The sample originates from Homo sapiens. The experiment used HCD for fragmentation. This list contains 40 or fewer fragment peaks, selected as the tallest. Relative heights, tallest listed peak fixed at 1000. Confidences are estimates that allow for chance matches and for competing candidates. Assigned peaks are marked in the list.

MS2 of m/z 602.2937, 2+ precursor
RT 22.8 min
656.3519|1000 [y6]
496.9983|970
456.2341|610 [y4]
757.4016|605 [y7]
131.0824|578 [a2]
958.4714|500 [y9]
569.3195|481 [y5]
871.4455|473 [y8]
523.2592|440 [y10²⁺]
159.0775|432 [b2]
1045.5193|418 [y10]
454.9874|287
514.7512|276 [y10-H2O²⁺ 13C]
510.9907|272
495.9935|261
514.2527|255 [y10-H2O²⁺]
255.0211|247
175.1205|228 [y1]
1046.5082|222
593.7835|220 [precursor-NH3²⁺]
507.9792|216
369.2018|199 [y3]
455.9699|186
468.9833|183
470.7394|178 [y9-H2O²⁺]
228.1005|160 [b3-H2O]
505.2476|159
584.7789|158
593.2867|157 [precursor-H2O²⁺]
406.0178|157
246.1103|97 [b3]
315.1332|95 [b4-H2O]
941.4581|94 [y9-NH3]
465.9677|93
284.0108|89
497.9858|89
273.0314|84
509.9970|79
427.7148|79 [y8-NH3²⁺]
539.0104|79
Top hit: SASSNTSLSGHR
Certainty: 0.99
Mods: none
Chemical formula: C46H78N18O20
Mass error: +7.4 ppm
From protein: SH3KBP1-binding protein 1 (SHKBP1, Q8TBC3)
Taxon: Homo sapiens
Observed mass: 1202.573 Da
Residues whose order the peaks leave open: S1-A2, G10-H11